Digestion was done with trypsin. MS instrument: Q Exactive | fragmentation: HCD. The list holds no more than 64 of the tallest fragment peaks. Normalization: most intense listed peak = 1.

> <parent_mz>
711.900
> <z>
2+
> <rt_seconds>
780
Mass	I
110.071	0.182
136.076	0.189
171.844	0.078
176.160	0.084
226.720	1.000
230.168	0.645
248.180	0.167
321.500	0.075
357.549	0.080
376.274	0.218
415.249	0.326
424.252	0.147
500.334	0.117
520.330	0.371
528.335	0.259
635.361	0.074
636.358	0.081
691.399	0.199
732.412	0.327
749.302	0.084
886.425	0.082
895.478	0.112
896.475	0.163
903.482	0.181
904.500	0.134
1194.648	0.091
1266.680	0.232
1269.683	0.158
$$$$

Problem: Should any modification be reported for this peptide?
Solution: Modified: yes (a TMT 6/10/11-plex tag on the N-terminus and a TMT 6/10/11-plex tag on K9).

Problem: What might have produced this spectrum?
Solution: (tmt)-GQIYPDGSK(tmt), 99%

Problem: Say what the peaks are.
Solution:
m/z 230.168: intact tag
m/z 520.330: y3
m/z 732.412: y5
m/z 415.249: b2
m/z 528.335: b3
m/z 376.274: y1
m/z 691.399: b4
m/z 136.076: imm. Y
m/z 903.482: b6
m/z 904.500: b6 13C
m/z 500.334: a3
m/z 895.478: y6
m/z 635.361: y4

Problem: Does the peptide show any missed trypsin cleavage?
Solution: The peptide contains none.

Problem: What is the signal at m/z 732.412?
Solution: At m/z 732.412: y5, corresponding to the last 5 residues (PDGSK), charge 1+.

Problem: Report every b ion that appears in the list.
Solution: b2, b3, b4 and b6.